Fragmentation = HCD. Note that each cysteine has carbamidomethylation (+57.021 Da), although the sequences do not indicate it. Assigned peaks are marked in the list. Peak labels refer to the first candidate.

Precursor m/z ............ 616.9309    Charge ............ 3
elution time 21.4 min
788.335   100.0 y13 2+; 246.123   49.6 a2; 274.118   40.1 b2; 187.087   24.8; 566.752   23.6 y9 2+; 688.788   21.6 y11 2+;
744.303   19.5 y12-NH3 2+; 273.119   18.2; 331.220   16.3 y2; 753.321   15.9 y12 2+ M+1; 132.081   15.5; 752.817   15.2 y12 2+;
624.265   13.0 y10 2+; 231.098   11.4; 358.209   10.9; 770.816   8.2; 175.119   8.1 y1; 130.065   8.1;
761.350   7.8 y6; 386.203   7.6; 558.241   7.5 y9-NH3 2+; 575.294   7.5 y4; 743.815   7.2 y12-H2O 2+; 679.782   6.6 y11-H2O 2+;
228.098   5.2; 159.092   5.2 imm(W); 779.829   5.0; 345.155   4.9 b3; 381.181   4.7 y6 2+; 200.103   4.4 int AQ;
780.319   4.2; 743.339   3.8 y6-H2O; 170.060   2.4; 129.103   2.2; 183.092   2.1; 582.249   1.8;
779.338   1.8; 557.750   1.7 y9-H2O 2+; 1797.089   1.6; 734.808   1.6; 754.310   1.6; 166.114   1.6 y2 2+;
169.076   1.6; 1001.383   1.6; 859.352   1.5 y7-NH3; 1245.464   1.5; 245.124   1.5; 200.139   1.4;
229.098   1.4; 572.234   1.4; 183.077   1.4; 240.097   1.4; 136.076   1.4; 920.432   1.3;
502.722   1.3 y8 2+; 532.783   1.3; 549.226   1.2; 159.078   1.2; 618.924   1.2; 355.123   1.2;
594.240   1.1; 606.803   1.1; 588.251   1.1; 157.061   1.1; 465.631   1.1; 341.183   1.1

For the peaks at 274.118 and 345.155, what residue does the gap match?
The match is alanine (A): gap 71.037, residue mass 71.037.

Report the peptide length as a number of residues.
Residues: 15.

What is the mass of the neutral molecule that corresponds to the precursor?
M = (m/z − 1.00728) × 3 = 1847.771 Da.

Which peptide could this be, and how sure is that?
SWAQEDQQDADEDRR (prob. 0.99)

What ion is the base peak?
m/z 788.335 is due to y13 2+, that is, the last 13 residues (AQEDQQDADEDRR), charge 2+.

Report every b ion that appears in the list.
b2 and b3.

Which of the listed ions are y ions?
y1, y2, y4, y6, y8, y9, y10, y11, y12 and y13.